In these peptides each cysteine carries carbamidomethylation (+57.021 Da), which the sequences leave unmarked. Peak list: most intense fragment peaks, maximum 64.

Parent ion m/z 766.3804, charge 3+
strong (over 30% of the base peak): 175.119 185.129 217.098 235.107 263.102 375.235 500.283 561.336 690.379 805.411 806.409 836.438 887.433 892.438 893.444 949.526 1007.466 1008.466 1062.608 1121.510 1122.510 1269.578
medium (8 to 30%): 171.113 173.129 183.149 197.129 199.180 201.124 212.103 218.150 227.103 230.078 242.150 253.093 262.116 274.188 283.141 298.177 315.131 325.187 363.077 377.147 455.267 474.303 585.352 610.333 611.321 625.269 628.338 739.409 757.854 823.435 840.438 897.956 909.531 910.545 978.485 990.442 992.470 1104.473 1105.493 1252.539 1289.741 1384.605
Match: ALGTCN[Deamidated]SDSTNILLAHQPNAAK
Conf.: 0.98
Other possibilities: none
Formula: C95H157N29O35S | Intensity explained: 24% | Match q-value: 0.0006 | Protein: Putative metallophosphoesterase F40B5.2 (F40B5.2, Q09320) | Species: Caenorhabditis elegans | Observed mass: 2296.119 Da
Peak labels:
- 185.13: b2
- 201.12: y2-NH3
- 218.15: y2
- 242.15: b3
- 283.14: int PNA
- 325.19: b4-H2O
- 500.28: y5
- 611.32: y6-NH3
- 628.34: y6
- 739.41: y14²⁺
- 836.44: y8
- 840.44: y16²⁺
- 897.96: y17²⁺
- 949.53: y9
- 1062.61: y10
- 1289.74: y12

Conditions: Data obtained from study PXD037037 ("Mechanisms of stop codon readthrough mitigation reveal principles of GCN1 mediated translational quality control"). Species listed for the study: Caenorhabditis elegans and Homo sapiens. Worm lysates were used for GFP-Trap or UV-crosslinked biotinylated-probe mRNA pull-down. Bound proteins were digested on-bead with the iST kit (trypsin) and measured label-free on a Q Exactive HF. Protein digestion was performed with trypsin. Spectra were acquired by HCD fragmentation; the instrument was Q Exactive HF.